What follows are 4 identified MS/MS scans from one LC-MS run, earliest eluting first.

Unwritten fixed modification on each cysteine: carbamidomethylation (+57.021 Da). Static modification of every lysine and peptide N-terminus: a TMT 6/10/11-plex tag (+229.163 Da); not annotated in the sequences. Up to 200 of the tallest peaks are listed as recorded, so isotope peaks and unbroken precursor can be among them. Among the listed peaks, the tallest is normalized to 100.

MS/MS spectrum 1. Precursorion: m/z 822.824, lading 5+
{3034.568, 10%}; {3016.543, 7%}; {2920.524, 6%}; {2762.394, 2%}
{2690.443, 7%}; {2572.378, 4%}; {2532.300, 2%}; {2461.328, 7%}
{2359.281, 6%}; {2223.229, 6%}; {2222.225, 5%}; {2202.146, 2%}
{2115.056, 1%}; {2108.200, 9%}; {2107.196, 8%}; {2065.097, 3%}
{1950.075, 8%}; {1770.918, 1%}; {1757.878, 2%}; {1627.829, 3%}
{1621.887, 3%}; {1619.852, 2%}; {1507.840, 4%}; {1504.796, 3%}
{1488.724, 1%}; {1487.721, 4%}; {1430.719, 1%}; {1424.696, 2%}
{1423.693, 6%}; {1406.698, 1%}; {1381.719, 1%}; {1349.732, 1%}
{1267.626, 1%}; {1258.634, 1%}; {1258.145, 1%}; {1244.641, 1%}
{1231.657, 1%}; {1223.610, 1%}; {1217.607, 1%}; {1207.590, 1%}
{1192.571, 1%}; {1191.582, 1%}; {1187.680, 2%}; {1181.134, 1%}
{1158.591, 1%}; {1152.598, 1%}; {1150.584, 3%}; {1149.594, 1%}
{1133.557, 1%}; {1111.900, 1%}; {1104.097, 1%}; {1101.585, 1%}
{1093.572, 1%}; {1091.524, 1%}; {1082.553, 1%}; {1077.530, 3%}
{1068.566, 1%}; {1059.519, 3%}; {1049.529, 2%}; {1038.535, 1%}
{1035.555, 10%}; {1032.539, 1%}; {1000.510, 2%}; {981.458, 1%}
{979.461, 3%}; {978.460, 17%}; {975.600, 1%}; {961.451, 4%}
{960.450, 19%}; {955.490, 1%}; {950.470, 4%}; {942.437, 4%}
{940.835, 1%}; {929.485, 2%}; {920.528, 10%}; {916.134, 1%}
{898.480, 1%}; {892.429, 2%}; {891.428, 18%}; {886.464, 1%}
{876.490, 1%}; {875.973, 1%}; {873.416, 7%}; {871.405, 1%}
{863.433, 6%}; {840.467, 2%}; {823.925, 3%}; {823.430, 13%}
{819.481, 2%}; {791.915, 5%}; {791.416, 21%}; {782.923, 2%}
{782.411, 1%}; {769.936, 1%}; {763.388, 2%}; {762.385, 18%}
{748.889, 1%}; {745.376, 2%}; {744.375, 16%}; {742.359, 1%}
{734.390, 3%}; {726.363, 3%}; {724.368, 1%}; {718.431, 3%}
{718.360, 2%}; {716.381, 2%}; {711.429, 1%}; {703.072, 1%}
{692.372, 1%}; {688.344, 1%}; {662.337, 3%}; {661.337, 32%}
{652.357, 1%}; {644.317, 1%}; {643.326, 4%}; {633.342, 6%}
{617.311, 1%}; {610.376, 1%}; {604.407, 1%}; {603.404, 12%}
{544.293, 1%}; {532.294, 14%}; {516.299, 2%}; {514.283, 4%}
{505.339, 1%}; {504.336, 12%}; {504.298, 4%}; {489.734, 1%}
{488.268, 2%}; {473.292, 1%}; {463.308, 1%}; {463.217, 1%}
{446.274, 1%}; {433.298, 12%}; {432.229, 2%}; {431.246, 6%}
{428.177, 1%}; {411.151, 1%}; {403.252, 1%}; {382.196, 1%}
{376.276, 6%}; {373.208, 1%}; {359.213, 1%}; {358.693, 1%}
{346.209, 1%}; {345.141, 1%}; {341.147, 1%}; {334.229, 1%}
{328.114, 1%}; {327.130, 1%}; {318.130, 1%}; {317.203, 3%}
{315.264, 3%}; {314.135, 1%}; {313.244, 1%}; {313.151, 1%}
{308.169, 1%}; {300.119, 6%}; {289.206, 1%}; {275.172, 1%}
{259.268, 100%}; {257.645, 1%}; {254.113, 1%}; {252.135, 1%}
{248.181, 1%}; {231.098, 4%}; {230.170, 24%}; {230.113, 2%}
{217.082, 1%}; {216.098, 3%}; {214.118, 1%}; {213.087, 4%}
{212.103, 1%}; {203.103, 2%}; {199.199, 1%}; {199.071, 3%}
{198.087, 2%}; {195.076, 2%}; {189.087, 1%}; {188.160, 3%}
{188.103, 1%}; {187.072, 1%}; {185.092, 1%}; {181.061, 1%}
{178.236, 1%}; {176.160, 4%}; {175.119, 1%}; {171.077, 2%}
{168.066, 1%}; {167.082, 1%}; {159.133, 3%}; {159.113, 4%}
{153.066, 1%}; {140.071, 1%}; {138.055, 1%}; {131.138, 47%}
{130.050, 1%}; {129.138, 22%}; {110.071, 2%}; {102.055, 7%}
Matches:
#1 SNTETESVNTETQTHNKENKN[Deamidated]DTTDVAGK - 0.95
Chemical formula: C158[13C]16H285N43[15N]4O66; Neutral mass: 4109.084 Da
Peaks accounted for: {"376.276": "y1", "433.298": "y2", "504.336": "y3", "603.404": "y4", "718.431": "y5", "819.481": "y6", "920.528": "y7", "1035.555": "y8", "1150.584": "y9", "1507.840": "y10", "1621.887": "y11", "875.973": "y12^2+", "2222.225": "y14", "2359.281": "y15", "317.203": "b1", "431.246": "b2", "532.294": "b3", "661.337": "b4", "762.385": "b5", "891.428": "b6", "978.460": "b7", "1077.530": "b8", "1191.582": "b9", "1133.557": "y9-NH3", "3016.543": "y21-NH3", "514.283": "b3-H2O", "643.326": "b4-H2O", "644.317": "b4-NH3", "744.375": "b5-H2O", "873.416": "b6-H2O", "960.450": "b7-H2O", "1059.519": "b8-H2O", "289.206": "a1", "403.252": "a2", "504.298": "a3", "633.342": "a4", "734.390": "a5", "863.433": "a6", "950.470": "a7", "1049.529": "a8", "185.092": "int. TT-H2O", "188.103": "int. NT-CO", "189.087": "int. ES-CO", "198.087": "int. NT-H2O", "199.071": "int. ES-H2O", "203.103": "int. TT", "212.103": "int. TQ-H2O", "213.087": "int. TE-H2O", "214.118": "int. VN", "216.098": "int. NT", "217.082": "int. ES", "230.113": "int. TQ", "231.098": "int. TE", "300.119": "int. TES-H2O", "318.130": "int. TES", "327.130": "int. NTE-H2O", "345.141": "int. NTE", "473.292": "int. KN[Deamidated]", "716.381": "int. ENKN[Deamidated]", "102.055": "Imm-E", "110.071": "Imm-H", "230.170": "tag ion", "129.138": "reporter ion", "131.138": "reporter ion", "505.339": "y3 iso1", "604.407": "y4 iso1", "662.337": "b4 iso1", "745.376": "b5-H2O iso1", "763.388": "b5 iso1", "892.429": "b6 iso1", "961.451": "b7-H2O iso1", "979.461": "b7 iso1", "2223.229": "y14 iso1"}

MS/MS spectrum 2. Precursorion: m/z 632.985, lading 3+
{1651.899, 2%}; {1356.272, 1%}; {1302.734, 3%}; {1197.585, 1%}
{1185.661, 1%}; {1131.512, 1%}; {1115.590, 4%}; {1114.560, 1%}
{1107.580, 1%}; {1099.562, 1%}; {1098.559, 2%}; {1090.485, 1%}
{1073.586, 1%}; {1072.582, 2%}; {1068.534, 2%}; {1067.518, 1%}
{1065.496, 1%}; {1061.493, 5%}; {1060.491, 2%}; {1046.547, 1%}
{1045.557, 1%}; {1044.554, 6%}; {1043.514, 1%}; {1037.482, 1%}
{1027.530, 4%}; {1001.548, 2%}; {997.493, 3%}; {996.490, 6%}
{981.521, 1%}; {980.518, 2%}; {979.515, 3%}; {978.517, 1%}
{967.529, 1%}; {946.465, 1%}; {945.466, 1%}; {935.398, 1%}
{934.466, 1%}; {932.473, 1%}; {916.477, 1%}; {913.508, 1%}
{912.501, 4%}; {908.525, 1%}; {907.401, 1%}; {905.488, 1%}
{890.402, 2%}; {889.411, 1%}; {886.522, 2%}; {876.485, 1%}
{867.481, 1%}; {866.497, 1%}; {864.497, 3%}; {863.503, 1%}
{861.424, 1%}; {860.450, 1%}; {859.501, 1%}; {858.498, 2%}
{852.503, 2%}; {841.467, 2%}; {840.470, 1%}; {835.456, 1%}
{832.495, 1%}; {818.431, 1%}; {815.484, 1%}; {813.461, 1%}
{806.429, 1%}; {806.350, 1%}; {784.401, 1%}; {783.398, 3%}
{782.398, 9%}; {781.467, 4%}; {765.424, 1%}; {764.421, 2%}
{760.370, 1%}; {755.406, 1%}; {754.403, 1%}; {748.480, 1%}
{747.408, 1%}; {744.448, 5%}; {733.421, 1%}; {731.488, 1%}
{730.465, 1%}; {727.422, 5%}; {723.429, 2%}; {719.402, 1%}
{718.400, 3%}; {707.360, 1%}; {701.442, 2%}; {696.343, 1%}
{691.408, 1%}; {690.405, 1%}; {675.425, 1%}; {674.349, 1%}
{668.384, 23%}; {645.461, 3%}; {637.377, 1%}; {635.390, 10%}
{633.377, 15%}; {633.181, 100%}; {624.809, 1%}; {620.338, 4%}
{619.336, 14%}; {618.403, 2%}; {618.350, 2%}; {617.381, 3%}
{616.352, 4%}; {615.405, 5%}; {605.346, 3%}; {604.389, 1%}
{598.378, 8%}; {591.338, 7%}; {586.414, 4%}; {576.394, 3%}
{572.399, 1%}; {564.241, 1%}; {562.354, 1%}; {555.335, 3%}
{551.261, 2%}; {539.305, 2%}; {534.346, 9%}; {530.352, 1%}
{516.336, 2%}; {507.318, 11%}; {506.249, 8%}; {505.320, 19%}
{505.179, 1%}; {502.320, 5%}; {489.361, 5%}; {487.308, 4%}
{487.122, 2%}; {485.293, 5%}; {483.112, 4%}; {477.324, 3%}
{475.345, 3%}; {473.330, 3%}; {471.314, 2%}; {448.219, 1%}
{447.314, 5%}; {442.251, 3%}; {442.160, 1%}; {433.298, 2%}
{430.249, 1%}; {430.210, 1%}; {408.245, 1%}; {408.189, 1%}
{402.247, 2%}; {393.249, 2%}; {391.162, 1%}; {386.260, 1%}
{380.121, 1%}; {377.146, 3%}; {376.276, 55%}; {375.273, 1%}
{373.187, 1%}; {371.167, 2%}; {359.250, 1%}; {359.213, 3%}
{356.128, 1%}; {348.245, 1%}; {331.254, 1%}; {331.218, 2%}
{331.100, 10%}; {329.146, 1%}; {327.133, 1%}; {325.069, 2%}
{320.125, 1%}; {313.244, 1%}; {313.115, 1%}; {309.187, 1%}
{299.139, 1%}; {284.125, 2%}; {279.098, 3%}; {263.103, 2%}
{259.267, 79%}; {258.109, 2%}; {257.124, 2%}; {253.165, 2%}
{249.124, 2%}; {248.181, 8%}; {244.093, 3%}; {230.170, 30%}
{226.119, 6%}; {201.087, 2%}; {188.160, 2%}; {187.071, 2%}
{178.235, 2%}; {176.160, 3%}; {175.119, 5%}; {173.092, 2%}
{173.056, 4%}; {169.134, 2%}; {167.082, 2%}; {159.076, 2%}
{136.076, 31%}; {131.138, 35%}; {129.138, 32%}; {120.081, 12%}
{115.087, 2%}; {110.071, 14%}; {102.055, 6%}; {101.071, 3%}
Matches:
#1 EM[Oxidation]IYYDAEQMK with an M+2 precursor - 0.99
Chemical formula: C78[13C]8H133N15[15N]2O26S2; Neutral mass: 1895.933 Da (M+2 peak)
Peaks accounted for: {"376.276": "y1", "507.318": "y2", "764.421": "y4", "835.456": "y5", "359.213": "b1", "506.249": "b2", "619.336": "b3", "782.398": "b4", "945.466": "b5", "1060.491": "b6", "359.250": "y1-NH3", "618.350": "y3-NH3", "818.431": "y5-NH3", "932.473": "y6-H2O", "442.251": "b2-CH4SO", "555.335": "b3-CH4SO", "718.400": "b4-CH4SO", "996.490": "b6-CH4SO", "331.218": "a1", "591.338": "a3", "754.403": "a4", "329.146": "int. AEQ", "442.160": "int. YYD", "101.071": "Imm-Q", "102.055": "Imm-E", "136.076": "Imm-Y", "230.170": "tag ion", "129.138": "reporter ion", "131.138": "reporter ion", "620.338": "b3 iso1", "719.402": "b4-CH4SO iso1", "755.406": "a4 iso1", "765.424": "y4 iso1", "783.398": "b4 iso1", "784.401": "b4 iso2", "946.465": "b5 iso1", "997.493": "b6-CH4SO iso1", "1061.493": "b6 iso1"}

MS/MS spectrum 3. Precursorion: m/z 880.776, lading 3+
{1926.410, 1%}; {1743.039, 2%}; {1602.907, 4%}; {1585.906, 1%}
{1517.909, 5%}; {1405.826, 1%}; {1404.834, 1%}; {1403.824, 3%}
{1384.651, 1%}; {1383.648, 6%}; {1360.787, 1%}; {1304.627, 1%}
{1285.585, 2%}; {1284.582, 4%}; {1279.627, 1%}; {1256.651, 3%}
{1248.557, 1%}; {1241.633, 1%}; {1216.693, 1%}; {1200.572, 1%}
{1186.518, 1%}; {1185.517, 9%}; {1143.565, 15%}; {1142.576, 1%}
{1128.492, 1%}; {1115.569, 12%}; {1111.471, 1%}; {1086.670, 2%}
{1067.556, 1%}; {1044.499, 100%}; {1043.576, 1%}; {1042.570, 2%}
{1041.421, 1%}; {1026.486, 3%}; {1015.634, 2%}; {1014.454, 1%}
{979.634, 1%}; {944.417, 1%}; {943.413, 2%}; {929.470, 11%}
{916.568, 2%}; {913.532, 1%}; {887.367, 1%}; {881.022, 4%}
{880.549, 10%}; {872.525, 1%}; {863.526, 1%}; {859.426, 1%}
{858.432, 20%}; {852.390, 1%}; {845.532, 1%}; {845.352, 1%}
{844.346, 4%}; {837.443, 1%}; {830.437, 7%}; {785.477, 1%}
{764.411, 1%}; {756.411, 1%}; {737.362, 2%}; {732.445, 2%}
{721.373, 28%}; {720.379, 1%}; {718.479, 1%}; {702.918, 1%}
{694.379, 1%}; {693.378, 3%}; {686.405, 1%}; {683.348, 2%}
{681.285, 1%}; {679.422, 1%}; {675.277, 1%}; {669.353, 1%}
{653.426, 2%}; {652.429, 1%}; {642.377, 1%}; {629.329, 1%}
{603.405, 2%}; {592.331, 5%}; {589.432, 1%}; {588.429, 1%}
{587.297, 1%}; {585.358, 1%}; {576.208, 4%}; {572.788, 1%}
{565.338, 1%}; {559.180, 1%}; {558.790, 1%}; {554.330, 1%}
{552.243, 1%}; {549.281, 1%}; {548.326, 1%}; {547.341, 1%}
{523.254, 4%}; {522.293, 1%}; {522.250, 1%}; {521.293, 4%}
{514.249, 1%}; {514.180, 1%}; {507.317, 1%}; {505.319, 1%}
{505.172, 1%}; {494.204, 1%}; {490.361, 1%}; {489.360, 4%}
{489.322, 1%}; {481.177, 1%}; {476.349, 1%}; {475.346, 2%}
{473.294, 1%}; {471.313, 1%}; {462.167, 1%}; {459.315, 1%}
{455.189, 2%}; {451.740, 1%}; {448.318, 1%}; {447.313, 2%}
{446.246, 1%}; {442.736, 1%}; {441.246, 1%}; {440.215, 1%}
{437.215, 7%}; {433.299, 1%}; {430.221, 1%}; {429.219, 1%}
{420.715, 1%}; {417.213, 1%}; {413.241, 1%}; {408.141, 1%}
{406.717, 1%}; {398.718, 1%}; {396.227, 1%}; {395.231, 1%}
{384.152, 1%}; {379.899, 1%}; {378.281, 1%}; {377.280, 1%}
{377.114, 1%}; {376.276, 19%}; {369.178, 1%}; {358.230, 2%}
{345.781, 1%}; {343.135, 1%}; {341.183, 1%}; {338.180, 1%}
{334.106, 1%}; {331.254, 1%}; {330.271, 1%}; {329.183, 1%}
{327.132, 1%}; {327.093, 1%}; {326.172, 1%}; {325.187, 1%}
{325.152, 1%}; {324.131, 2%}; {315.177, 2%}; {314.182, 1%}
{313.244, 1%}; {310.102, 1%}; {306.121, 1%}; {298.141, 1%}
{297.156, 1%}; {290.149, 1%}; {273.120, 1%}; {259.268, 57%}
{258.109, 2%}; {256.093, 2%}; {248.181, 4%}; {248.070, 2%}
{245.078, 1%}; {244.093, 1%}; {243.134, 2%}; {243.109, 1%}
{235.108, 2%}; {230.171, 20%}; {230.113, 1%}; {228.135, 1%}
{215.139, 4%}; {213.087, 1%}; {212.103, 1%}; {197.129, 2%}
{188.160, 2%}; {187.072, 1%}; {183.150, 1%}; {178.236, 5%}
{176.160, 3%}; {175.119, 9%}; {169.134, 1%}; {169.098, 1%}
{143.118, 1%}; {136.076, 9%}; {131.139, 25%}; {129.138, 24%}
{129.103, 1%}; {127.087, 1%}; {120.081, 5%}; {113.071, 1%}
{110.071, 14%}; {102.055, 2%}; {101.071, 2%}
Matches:
#1 QYAEHADVIVVGNAVYEDFDR with an M+1 precursor - 0.99
Chemical formula: C115[13C]4H176N29[15N]O38; Neutral mass: 2639.306 Da (M+1 peak)
Peaks accounted for: {"175.119": "y1", "290.149": "y2", "437.215": "y3", "552.243": "y4", "681.285": "y5", "844.346": "y6", "943.413": "y7", "1014.454": "y8", "1128.492": "y9", "1185.517": "y10", "1284.582": "y11", "1383.648": "y12", "358.230": "b1", "521.293": "b2", "592.331": "b3", "721.373": "b4", "858.432": "b5", "929.470": "b6", "1044.499": "b7", "1143.565": "b8", "1256.651": "b9", "756.411": "b12^2+", "273.120": "y2-NH3", "1111.471": "y9-NH3", "420.715": "b5-H2O^2+", "1026.486": "b7-H2O", "669.353": "b10-H2O^2+", "693.378": "a4", "830.437": "a5", "1115.569": "a8", "187.072": "int. AD", "235.108": "int. YA", "243.109": "int. GNA", "245.078": "int. ED", "324.131": "int. HAD", "408.141": "int. YED", "101.071": "Imm-Q", "102.055": "Imm-E", "110.071": "Imm-H", "120.081": "Imm-F", "136.076": "Imm-Y", "230.171": "tag ion", "129.138": "reporter ion", "131.139": "reporter ion", "522.293": "b2 iso1", "694.379": "a4 iso1", "845.352": "y6 iso1", "944.417": "y7 iso1", "1186.518": "y10 iso1", "1285.585": "y11 iso1", "1384.651": "y12 iso1"}

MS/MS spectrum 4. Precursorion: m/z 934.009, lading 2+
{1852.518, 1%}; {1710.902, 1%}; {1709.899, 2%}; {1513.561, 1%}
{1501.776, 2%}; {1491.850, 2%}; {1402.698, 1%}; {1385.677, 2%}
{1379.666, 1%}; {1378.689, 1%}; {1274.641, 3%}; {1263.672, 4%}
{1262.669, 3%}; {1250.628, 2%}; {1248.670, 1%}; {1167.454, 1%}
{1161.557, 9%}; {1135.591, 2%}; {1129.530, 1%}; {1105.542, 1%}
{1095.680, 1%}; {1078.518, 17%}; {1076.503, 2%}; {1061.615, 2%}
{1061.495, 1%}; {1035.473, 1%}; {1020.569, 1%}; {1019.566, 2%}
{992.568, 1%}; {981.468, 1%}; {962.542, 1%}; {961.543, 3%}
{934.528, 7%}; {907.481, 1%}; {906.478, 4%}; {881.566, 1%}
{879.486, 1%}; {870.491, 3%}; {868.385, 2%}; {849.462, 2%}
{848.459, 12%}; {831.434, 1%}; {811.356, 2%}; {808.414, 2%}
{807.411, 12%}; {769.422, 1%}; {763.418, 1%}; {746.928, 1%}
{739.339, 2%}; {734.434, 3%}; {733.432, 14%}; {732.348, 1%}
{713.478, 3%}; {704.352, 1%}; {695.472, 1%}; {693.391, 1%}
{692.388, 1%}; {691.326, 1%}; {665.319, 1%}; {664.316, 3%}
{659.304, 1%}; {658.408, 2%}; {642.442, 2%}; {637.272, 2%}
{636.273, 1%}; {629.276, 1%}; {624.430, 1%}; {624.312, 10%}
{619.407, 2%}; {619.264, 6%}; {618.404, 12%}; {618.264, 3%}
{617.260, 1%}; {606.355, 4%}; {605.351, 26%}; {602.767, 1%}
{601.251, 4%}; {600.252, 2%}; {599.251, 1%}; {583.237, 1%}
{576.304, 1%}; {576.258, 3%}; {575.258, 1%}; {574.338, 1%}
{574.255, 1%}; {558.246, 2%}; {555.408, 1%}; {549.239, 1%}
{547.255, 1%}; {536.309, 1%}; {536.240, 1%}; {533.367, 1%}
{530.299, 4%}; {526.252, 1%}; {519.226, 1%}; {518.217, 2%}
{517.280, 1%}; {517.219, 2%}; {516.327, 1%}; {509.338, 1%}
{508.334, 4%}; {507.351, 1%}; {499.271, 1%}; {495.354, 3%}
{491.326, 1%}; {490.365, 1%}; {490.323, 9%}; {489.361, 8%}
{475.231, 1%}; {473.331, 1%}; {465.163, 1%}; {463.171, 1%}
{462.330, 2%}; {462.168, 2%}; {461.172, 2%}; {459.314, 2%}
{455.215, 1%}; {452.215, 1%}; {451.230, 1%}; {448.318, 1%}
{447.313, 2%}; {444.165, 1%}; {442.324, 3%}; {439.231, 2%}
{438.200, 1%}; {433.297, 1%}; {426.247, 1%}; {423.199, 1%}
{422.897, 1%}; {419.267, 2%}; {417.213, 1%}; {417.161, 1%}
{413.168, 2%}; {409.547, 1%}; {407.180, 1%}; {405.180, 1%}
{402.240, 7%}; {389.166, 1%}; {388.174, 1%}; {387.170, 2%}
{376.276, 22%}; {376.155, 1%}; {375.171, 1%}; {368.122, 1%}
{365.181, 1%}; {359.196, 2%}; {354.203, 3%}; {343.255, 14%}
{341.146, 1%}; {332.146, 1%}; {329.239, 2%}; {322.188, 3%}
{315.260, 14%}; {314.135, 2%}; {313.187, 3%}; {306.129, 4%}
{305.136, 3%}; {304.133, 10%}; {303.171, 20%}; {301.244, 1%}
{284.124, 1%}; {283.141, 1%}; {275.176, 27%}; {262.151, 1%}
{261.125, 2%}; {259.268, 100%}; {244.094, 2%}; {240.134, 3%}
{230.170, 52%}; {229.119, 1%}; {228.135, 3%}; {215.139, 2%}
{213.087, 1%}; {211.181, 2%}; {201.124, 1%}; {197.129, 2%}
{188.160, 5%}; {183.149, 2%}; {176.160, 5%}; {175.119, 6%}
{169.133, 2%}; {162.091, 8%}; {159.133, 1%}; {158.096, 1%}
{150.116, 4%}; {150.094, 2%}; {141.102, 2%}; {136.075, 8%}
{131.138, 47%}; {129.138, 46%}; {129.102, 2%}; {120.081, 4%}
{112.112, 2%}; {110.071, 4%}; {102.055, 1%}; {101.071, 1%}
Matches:
#1 IFN[Deamidated]SDVLN[Deamidated]DELK - 0.99
Chemical formula: C78[13C]8H137N15[15N]2O28; Neutral mass: 1866.003 Da
Peaks accounted for: {"376.276": "y1", "489.361": "y2", "618.404": "y3", "733.432": "y4", "848.459": "y5", "961.543": "y6", "1262.669": "y9", "343.255": "b1", "490.323": "b2", "605.351": "b3", "692.388": "b4", "807.411": "b5", "906.478": "b6", "1019.566": "b7", "831.434": "y5-NH3", "315.260": "a1", "462.330": "a2", "417.161": "int. N[Deamidated]SDV", "465.163": "int. FN[Deamidated]SD", "102.055": "Imm-E", "120.081": "Imm-F", "230.170": "tag ion", "129.138": "reporter ion", "131.138": "reporter ion", "490.365": "y2 iso1", "491.326": "b2 iso1", "606.355": "b3 iso1", "619.407": "y3 iso1", "693.391": "b4 iso1", "734.434": "y4 iso1", "808.414": "b5 iso1", "849.462": "y5 iso1", "907.481": "b6 iso1", "962.542": "y6 iso1", "1020.569": "b7 iso1", "1263.672": "y9 iso1"}

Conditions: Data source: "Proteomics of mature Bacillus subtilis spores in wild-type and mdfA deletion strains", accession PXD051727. organism=Bacillus subtilis PY79. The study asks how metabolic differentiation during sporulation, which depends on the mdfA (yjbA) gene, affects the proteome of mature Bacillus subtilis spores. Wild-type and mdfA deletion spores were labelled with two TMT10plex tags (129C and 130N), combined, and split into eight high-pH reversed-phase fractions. Protein cleavage by trypsin. The measurements were made on Orbitrap Fusion.